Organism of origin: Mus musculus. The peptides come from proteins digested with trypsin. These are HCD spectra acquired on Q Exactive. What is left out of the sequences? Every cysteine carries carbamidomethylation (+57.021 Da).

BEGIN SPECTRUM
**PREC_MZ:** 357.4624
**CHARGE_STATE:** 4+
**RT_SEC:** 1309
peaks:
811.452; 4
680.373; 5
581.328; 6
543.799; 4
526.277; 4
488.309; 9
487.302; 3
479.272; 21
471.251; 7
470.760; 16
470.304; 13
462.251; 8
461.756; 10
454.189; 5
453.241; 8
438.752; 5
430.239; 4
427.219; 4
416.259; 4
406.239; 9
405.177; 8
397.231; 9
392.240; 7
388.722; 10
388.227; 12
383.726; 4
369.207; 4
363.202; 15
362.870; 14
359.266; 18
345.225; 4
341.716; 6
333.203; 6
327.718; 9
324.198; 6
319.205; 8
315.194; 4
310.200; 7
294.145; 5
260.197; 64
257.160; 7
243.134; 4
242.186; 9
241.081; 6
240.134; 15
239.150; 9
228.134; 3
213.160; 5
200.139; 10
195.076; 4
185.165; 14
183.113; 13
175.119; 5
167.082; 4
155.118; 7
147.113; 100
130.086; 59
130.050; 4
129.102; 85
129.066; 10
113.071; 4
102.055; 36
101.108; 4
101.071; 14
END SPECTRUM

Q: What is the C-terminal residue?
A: Lysine, symbol K.

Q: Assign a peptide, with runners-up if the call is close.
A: KQKPSLEEQVIK
Confidence: 99%
Competing matches: none close

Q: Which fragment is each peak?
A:
- y1, 147.113
- y2, 260.197
- y3, 359.266
- b2, 257.160
- b6²⁺, 341.716
- b7²⁺, 406.239
- b8²⁺, 470.760
- y1-H2O, 129.102
- y1-NH3, 130.086
- y2-H2O, 242.186
- y4-NH3, 470.304
- b2-H2O, 239.150
- b2-NH3, 240.134
- b6-NH3²⁺, 333.203
- b7-H2O²⁺, 397.231
- b8-H2O²⁺, 461.756
- b8-NH3²⁺, 462.251
- b9-NH3²⁺, 526.277
- a1, 101.108
- internal VI-CO, 185.165
- internal QV-CO, 200.139
- internal VI, 213.160
- internal QV, 228.134
- internal LE, 243.134
- internal PSLE, 427.219
- imm Q, 101.071
- imm E, 102.055

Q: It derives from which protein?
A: Kinectin (Ktn1, Q61595), residues 120 to 131.

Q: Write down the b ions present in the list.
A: b2, b6, b7 and b8.